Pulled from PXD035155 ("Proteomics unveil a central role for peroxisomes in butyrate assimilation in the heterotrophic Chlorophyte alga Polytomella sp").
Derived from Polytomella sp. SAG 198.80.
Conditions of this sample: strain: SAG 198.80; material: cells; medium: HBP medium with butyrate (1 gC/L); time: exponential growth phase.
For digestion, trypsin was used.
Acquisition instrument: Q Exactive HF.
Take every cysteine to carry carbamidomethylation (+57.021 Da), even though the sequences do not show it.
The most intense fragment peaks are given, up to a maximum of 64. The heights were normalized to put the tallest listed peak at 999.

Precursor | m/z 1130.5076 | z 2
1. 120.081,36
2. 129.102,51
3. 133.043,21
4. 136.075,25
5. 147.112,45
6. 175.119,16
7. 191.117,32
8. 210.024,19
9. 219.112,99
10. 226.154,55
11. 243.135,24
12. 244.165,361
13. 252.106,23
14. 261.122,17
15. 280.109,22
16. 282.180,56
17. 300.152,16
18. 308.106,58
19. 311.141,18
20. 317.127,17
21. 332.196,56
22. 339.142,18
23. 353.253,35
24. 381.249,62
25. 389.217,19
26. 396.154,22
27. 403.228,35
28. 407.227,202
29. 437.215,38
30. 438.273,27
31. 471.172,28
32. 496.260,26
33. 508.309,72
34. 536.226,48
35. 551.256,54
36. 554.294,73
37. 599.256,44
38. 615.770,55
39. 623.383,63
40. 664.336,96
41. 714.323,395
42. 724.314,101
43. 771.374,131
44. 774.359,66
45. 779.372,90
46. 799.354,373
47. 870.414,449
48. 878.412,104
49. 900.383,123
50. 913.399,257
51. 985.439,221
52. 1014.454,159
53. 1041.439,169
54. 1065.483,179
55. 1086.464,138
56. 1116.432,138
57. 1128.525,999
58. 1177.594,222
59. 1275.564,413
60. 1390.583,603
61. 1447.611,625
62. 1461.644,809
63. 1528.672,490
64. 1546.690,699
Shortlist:
1) AFIEGGSHNTNFDGVCFYPK [99%]
Molecular formula: C102H142N26O31S
Precursor error: -2.1 ppm
Cleavages seen: 14 of 19
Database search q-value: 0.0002
Protein match: FAD-binding domain-containing protein (PPAR00522_LOCUS5801, A0A7S0UUD0)
Residues: 242-261
Precursor neutral mass: 2259.001 Da
Peak labels:
ion	m/z
y1	147.112
y2	244.165
y3	407.227
y4	554.294
y5	714.323
y7	870.414
y8	985.439
y12	1461.644
y16 2+	900.383
b2	219.112
b3	332.196
b9	913.399
b10	1014.454
b12	1275.564
b13	1390.583
b14	1447.611
b14 2+	724.314
b15	1546.690
y1-H2O	129.102
y2-H2O	226.154
y3-H2O	389.217
y19-NH3 2+	1086.464
b15-H2O	1528.672
a2	191.117
internal IE	243.135
internal HN	252.106
internal YP	261.122
internal CF-CO	280.109
internal IEG	300.152
internal CF	308.106
internal GVC	317.127
internal SHN	339.142
imm F	120.081
imm C(cam)	133.043
imm Y	136.075